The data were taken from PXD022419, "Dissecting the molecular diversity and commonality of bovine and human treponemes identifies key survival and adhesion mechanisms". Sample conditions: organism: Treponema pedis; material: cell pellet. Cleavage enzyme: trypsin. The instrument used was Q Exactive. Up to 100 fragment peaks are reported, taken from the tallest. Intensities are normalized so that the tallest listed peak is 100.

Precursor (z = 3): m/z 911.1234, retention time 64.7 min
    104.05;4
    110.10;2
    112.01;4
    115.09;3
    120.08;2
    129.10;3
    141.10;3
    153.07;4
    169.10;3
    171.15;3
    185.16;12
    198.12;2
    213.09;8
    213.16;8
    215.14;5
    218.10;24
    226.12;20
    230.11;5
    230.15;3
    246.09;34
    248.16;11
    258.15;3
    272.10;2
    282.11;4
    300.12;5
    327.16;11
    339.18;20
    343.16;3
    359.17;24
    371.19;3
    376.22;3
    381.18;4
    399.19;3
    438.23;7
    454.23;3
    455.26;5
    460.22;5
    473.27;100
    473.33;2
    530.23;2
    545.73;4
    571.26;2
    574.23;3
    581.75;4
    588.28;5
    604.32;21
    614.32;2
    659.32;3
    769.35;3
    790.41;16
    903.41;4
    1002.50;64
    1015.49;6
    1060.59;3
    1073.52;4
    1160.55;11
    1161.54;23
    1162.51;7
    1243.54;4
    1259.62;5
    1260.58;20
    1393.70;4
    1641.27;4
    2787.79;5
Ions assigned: 248.16 is y2, 376.22 is y3, 473.27 is y4, 604.32 is y5, 790.41 is y7, 1002.50 is y9, 1073.52 is y10, 1160.55 is y11, 1259.62 is y12, 246.09 is b2, 359.17 is b3, 460.22 is b4, 588.28 is b6, 659.32 is b7, 1260.58 is b13, 129.10 is y1-H2O, 230.15 is y2-H2O, 455.26 is y4-H2O, 571.26 is b6-NH3, 1243.54 is b13-NH3, 218.10 is a2, 141.10 is internal AP-CO, 169.10 is internal AP, 185.16 is internal VL-CO, 198.12 is internal PQ-CO, 213.09 is internal PD, 213.16 is internal VL, 215.14 is internal IT, 226.12 is internal PQ, 230.11 is internal QT, 258.15 is internal VSA, 282.11 is internal PDS-H2O, 300.12 is internal PDS, 327.16 is internal PQT, 343.16 is internal DGAV, 399.19 is internal PDSV, 530.23 is internal PDSVM, 104.05 is imm M
Interpretation: NMITGAAQMDGAVLVVSAPDSVMPQTK (confident)
Molecular formula: C115H195N31O39S3 | Precursor mass error: +3.4 ppm | Intensity explained: 78% | Backbone bonds with an ion: 15 of 26 | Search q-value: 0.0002 | Source protein: Elongation factor Tu (tuf, S5ZR24) | Protein positions: 91-117 | Residues the ladder does not order: N1-M2, G5-A6, Q8-V13, L14-V15, P19-D20, S21-V22, T26-K27